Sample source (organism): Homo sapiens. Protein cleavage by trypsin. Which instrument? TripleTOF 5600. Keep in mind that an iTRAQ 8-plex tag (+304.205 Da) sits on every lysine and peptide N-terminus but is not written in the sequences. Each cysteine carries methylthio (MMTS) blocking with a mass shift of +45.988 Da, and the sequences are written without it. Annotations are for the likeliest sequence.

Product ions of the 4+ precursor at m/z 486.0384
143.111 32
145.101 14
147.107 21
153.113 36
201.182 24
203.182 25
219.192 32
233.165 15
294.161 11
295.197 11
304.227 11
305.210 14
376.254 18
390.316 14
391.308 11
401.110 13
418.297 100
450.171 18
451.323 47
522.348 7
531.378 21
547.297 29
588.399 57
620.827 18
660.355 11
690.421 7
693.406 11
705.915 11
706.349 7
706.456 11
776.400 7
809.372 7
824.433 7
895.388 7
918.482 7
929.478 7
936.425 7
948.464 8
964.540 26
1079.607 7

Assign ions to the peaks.
451.32,y1 +K
964.54,y5
547.30,y6^2+ +E
620.83,y7^2+ +F
418.30,b1 +L
531.38,b2 +L
588.40,b3 +G
305.21,intact tag

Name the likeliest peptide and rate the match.
LLGIFENQDRK (near certain)

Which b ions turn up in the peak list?
b1, b2 and b3.

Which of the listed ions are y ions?
y1, y5, y6 and y7.

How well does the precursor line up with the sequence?
The calculated m/z comes out at 486.0399, for an error of -3.1 ppm.